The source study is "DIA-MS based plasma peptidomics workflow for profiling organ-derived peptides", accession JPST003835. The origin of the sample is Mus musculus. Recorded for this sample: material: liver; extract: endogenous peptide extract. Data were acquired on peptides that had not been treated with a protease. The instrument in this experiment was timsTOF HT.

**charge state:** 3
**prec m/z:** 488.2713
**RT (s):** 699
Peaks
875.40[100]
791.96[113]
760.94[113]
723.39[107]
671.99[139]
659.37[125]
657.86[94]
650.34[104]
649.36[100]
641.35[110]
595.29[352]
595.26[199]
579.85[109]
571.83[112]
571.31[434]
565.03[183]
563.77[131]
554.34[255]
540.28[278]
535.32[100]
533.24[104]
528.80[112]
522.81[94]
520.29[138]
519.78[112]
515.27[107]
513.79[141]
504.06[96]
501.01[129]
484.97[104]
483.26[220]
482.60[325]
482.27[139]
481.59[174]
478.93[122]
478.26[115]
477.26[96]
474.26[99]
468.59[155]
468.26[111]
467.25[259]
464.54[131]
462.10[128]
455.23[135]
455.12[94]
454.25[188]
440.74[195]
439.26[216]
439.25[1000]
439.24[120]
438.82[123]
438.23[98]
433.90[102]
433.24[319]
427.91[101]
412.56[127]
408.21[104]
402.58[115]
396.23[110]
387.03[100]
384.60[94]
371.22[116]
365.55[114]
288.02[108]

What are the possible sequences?
NIRAVASRSADRF
ID confidence: secure
Other contenders: none found

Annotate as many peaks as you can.
412.56 [y11+++]; 455.23 [y8++]; 482.27 [precursor-H2O+++]; 482.60 [precursor-NH3+++]; 513.79 [b10++]; 540.28 [y10++]; 554.34 [b5]; 571.31 [b11++]; 595.29 [y5]; 649.36 [b12++]